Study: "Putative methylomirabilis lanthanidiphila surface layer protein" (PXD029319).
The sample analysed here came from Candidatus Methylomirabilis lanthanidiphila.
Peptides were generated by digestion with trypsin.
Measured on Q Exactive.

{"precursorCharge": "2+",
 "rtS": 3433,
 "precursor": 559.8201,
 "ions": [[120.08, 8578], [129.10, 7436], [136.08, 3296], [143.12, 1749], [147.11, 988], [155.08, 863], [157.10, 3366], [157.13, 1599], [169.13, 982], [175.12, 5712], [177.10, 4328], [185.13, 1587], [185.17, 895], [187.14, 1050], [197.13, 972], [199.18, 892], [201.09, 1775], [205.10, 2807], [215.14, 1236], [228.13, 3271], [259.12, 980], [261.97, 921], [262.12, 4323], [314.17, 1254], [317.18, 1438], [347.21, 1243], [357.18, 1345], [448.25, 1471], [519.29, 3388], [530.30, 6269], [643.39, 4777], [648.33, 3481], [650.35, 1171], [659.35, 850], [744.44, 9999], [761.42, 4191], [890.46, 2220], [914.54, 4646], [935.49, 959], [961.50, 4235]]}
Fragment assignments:
175.12	y1 +R
530.30	y5
643.39	y6 +I
744.44	y7 +T
914.54	y9 +GL
205.10	b2 +GF
262.12	b3 +G
177.10	a2
Sequence: GFGLTIGNALR
Confidence: 99%
Error: +1.1 ppm; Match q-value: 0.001; Observed mass: 1117.626 Da; Residues whose order the peaks leave open: G1-F2, G7-L10